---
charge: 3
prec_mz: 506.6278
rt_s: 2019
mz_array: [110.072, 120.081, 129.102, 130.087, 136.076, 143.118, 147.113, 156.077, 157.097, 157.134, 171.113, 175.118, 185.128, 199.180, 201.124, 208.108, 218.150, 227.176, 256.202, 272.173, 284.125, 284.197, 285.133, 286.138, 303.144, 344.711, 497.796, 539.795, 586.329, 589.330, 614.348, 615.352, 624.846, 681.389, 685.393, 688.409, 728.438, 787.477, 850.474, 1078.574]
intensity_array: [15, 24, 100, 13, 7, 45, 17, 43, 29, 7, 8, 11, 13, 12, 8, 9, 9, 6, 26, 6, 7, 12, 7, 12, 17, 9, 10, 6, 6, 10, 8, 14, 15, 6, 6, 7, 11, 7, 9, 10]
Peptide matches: {"[Carbamyl]-IIAVDINKDKFAK": "99%"}
Elemental formula: C69H116N18O20; Matched intensity: 59%; Backbone bonds with an ion: 7 of 12; Observed mass: 1516.862 Da; Residues the ladder does not order: D5-I6, N7-F11
Peak assignments:
m/z 120.081: imm(F)
m/z 129.102: a1
m/z 130.087: y1-NH3
m/z 143.118: internal AV-CO
m/z 147.113: y1
m/z 157.097: b1
m/z 157.134: internal IA-CO
m/z 171.113: internal AV
m/z 185.128: internal IA
m/z 201.124: y2-NH3
m/z 218.150: y2
m/z 284.197: internal IAV
m/z 286.138: internal AVD
m/z 539.795: y9(2+)
m/z 589.330: y10(2+)
m/z 624.846: y11(2+)
m/z 681.389: y12(2+)
m/z 850.474: y7
m/z 1078.574: y9

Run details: The sample was obtained from Homo sapiens. Sample details: material: lung tissue; clinical group: lung squamous cell carcinoma tumor; method: label-free LC-MS/MS, Q Exactive, basic reversed-phase fractionation; fraction: bRPLC fraction 01. The protease here was trypsin. Fragmentation was done with HCD.